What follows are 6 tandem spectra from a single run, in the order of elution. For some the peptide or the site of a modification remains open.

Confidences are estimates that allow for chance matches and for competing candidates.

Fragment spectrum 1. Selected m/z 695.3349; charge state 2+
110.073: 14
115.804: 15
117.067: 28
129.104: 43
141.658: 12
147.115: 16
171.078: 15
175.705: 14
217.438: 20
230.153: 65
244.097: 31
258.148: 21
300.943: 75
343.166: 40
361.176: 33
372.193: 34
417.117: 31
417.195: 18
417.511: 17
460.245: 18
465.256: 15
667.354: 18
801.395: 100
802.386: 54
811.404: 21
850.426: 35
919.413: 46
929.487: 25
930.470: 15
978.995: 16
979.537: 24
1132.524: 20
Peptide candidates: no reliable match

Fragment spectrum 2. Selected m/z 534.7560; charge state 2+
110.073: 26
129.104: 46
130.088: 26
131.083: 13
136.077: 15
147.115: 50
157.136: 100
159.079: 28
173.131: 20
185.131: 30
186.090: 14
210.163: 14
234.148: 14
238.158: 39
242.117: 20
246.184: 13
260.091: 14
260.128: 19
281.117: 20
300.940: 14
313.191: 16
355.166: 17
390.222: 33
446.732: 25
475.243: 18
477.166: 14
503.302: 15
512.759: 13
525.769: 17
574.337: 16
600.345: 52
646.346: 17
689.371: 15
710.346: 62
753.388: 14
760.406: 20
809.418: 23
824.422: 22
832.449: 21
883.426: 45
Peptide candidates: unidentified

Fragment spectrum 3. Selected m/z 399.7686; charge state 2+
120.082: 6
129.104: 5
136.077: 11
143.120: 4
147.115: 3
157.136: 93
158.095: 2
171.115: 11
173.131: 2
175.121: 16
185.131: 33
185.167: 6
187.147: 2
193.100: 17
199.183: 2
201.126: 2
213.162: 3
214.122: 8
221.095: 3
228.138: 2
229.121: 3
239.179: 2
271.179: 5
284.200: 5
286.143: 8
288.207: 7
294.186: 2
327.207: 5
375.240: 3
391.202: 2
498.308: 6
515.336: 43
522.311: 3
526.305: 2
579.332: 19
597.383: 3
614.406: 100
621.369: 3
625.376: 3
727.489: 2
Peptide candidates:
- AIVNIIR (confidence 80%)
Explained peaks:
- a2, 157.14
- y1-NH3, 158.10
- y1, 175.12
- b2, 185.13
- internal IV-CO, 185.17
- internal IV, 213.16
- internal VN, 214.12
- internal NI, 228.14
- y2-NH3, 271.18
- b3, 284.20
- y2, 288.21
- internal IVN, 327.21
- y4-NH3, 498.31
- y4, 515.34
- y5-NH3, 597.38
- y5, 614.41
- y6, 727.49

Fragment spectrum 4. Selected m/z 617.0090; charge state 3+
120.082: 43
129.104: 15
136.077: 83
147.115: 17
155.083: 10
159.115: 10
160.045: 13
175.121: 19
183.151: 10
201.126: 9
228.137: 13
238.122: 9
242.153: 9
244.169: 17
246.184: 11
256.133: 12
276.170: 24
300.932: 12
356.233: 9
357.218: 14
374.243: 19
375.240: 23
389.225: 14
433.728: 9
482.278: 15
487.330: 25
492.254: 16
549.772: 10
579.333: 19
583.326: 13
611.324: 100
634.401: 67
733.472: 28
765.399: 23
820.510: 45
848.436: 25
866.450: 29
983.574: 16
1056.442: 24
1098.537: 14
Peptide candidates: no confident match

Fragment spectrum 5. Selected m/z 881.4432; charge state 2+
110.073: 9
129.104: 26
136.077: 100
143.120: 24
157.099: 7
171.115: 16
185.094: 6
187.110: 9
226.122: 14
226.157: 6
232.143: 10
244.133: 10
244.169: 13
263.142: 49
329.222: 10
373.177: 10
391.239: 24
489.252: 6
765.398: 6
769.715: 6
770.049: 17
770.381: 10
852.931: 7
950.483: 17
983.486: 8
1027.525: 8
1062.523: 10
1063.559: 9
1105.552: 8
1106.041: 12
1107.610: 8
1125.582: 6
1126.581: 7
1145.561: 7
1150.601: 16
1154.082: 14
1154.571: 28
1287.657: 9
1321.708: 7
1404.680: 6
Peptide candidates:
- LGANMTFSGPENWLPK (confidence 60%)
Explained peaks:
- y1-H2O, 129.10
- a2, 143.12
- b2, 171.12
- y2, 244.17
- y9, 1027.53

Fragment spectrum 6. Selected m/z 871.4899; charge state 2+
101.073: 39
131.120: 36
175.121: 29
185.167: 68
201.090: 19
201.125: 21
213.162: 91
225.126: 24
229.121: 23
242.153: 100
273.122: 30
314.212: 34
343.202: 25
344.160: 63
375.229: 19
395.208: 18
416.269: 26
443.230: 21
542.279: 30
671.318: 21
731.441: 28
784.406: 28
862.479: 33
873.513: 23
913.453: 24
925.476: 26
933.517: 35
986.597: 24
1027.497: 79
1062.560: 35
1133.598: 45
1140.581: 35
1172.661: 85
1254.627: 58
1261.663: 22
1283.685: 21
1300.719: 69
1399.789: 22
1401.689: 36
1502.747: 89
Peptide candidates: unknown

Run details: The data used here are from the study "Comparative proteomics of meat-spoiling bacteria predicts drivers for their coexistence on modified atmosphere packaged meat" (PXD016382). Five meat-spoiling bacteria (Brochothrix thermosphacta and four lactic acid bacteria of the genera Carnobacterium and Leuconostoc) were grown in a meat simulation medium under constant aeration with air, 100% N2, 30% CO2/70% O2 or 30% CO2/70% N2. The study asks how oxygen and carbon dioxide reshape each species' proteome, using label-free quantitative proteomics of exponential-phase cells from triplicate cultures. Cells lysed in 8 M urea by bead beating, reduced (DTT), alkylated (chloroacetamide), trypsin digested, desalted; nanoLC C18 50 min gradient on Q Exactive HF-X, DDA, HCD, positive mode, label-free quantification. Experimental condition: material: bacterial cells; medium: meat simulation medium; time: exponential growth phase. The peptides come from proteins digested with trypsin. How were the spectra acquired? On Q Exactive HF-X, using HCD.